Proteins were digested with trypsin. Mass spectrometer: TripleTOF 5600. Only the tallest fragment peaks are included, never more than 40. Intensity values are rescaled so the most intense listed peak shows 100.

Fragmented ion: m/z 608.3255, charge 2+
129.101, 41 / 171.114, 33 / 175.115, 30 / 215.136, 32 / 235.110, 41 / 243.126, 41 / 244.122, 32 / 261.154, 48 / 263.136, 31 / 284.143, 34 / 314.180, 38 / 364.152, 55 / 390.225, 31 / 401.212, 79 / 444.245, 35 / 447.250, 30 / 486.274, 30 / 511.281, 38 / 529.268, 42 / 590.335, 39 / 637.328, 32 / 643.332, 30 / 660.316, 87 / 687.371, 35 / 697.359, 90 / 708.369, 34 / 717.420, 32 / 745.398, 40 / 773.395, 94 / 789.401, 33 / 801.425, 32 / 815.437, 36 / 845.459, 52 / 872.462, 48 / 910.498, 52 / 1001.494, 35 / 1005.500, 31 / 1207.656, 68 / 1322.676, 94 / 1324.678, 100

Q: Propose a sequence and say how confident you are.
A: LTEVLMQPER
Est. probability: 99%

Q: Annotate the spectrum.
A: 175.12 = y1+, 401.21 = y3+, 529.27 = y4+, 660.32 = y5+, 773.40 = y6+, 872.46 = y7+, 1001.49 = y8+, 215.14 = b2+, 687.37 = b6+, 815.44 = b7+

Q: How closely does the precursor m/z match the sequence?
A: A theoretical m/z of 608.3237 puts the error at +2.9 ppm.